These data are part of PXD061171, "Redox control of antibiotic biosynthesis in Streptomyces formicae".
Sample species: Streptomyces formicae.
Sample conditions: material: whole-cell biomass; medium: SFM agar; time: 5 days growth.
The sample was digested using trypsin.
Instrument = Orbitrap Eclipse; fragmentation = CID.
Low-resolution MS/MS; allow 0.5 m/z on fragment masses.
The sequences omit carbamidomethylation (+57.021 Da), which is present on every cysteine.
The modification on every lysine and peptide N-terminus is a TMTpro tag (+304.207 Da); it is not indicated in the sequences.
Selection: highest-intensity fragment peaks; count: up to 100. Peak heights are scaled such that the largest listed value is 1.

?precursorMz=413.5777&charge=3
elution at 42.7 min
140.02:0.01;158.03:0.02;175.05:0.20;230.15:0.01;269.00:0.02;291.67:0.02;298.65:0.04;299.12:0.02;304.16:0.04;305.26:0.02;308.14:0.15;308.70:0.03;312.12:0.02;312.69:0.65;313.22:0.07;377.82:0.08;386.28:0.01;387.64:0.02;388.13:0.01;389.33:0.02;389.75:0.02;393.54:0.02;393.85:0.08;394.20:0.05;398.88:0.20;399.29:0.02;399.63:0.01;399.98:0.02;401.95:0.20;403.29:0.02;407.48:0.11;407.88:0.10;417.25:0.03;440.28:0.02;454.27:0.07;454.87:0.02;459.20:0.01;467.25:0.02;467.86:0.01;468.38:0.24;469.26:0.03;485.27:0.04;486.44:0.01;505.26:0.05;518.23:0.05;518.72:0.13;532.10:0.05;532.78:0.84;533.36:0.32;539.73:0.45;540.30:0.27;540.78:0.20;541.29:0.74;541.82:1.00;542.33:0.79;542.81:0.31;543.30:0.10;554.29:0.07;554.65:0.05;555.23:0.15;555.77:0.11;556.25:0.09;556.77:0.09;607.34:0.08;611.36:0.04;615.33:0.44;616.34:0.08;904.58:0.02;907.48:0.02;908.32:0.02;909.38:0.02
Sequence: YRPTIER (confidence 99%)
Modified residues: only the fixed ones; Chemical formula: C49[13C]7H92N14[15N]2O15; Theoretical neutral mass: 1237.7104 Da; Mass error: +0.7 ppm; Observed mass: 1237.711 Da
Explained peaks: 158.03 [y1-17] | 175.05 [y1] | 304.16 [y2] | 308.14 [y5^2] | 312.69 [b2^2] | 399.29 [y3-18] | 407.88 [p-18^3] | 417.25 [y3] | 468.38 [b1 or b5^2] | 518.23 [y4] | 532.78 [b6^2] | 607.34 [b2-17] | 615.33 [y5] | 616.34 [y5 M+1]